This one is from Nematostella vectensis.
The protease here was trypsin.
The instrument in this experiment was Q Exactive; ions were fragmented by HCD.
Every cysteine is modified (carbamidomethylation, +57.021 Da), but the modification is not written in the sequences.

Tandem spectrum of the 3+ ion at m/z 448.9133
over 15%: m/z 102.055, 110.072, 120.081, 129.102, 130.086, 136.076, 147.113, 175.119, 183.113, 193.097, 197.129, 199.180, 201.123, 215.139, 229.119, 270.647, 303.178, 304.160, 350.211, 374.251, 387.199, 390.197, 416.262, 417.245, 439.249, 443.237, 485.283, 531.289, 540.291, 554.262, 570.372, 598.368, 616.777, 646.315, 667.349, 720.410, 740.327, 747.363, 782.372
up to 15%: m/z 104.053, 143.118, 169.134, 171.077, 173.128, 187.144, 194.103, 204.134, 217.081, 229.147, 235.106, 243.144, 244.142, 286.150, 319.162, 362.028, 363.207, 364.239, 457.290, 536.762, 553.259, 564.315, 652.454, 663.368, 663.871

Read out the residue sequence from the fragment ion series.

Precursor: m/z 448.9133; charge: 3+; neutral mass: 1343.718 Da.

The y ladder begins at 19.018 (water plus a proton) and is read from the C-terminus:
y1 175.119: +156.101 = R
y2 303.178: +128.059 = Q
y3 416.262: +113.084 = L/I
y4 531.289: +115.027 = D
y5 646.315: +115.026 = D
y6 747.363: +101.048 = T
End of the y ladder to MH+: 597.36 = a gap that this step does not resolve

b ladder, starting at 1.007 for a proton, read from the N-terminus:
b2 244.142: +243.135 = a gap (could be D + K, or R + S, in either order)
b4 485.283: +241.141 = a gap (could be L/I + Q, in either order)
b5 598.368: +113.085 = L/I

The steps fix [243.135][241.141]LTDDLQR, where a mass stands for residues that they leave open. Leu and Ile weigh the same, so both are written L.

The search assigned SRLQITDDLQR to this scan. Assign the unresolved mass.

SR weighs 243.133, for the gap of 243.135.
LQ weighs 241.143, for the gap of 241.141.
Whole peptide: calculated 1343.716 Da, measured 1343.718.

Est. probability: 99%
What each peak is: 175.119: y1; 243.144: b4^2; 244.142: b2; 286.150: y2-NH3; 303.178: y2; 350.211: b6^2; 416.262: y3; 443.237: precursor-NH3^3; 457.290: a4; 485.283: b4; 531.289: y4; 570.372: a5; 598.368: b5; 646.315: y5; 747.363: y6